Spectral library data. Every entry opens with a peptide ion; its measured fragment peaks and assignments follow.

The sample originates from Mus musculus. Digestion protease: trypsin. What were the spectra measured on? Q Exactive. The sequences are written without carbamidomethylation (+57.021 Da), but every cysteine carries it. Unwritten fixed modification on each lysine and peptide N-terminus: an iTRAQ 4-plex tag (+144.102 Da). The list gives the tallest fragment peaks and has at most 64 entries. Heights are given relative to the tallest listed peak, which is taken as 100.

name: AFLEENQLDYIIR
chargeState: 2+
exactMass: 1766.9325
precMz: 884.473
mz_array: [103.035,109.273,112.087,117.358,120.081,136.075,143.357,145.109,149.516,149.526,149.575,149.595,149.606,149.615,149.638,149.649,149.659,149.669,149.677,149.688,158.092,164.921,175.119,178.211,188.150,216.146,245.128,253.671,259.091,271.177,273.123,288.203,290.148,291.215,335.221,345.224,363.216,405.158,433.153,448.304,476.298,520.267,564.349,605.341,734.387,793.367,1034.565,1063.374,1080.105,1163.603,1292.643,1349.625,1405.732,1553.188,1553.798,1605.710]
intensity_array: [5,5,9,6,21,10,7,23,6,6,5,8,11,30,38,22,11,9,7,6,17,15,100,12,9,35,14,10,9,11,12,10,10,11,10,37,25,11,19,12,23,19,52,17,11,9,12,8,9,16,16,9,11,9,11,9]
ion: [null,null,"R-NH3 immonium",null,"F immonium","Y immonium",null,"whole tag",null,null,null,null,null,null,null,null,null,null,null,null,"y1-NH3",null,"y1",null,"a1","b1",null,null,"internal EE","y2-NH3",null,"y2",null,null,"a2",null,"b2",null,null,"a3","b3",null,"y4","b4","b5",null,"y8",null,null,"y9","y10",null,"y11",null,null,null]
Estimated probability: 0.99